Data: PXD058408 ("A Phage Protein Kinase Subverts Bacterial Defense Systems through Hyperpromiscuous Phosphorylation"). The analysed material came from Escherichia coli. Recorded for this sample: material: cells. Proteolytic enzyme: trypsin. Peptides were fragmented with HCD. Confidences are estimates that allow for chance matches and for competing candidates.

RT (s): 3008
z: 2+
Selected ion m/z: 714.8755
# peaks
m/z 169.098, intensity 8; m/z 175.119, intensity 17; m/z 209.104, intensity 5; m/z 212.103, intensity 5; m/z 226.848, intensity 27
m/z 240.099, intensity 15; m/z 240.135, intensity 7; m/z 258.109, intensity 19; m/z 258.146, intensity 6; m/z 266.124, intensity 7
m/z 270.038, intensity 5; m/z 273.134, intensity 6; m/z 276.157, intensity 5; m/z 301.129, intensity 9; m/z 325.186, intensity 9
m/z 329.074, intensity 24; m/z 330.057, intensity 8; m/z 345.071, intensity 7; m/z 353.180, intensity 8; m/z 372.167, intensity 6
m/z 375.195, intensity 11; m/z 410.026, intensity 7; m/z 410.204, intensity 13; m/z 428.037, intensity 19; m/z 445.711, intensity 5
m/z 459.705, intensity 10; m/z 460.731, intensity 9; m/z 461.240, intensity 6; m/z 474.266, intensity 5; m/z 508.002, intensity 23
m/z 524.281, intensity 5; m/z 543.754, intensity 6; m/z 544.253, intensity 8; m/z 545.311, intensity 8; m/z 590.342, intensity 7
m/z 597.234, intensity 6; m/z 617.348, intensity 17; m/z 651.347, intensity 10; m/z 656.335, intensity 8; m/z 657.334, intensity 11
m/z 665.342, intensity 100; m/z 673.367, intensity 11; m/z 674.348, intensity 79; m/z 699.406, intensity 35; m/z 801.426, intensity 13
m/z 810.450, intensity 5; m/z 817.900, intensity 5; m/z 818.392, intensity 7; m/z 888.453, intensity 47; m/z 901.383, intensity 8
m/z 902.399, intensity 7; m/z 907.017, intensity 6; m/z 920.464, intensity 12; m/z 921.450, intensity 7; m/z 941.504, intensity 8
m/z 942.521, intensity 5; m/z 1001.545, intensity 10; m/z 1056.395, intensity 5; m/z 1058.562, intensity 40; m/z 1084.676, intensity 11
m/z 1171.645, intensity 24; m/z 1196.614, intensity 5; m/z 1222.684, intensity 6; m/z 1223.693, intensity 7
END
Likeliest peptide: EQLGLSQQAVAER
Match confidence: 99%
Modifications: none | Theoretical neutral mass: 1427.7369 Da | Precursor error: -0.3 ppm | Backbone bonds with an ion: 10 of 12 | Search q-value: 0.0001 | Source protein: Cytoskeleton protein RodZ (rodZ, Q7ABM8) | Taxon: Escherichia coli | Precursor neutral mass: 1427.736 Da | Order taken from the database: E1-Q2, A11-E12
Assigned peaks: 888.453: y8, 1058.562: y10, 1171.645: y11, 258.109: b2, 175.119: y1, 240.099: b2-H2O, 410.204: b4-H2O, 801.426: y7, 673.367: y6, 375.195: y3, 1001.545: y9, 545.311: y5, 656.335: y6-NH3, 353.180: b3-H2O, 240.135: internal GLS-H2O, 258.146: internal GLS, 474.266: y4, 524.281: b5-NH3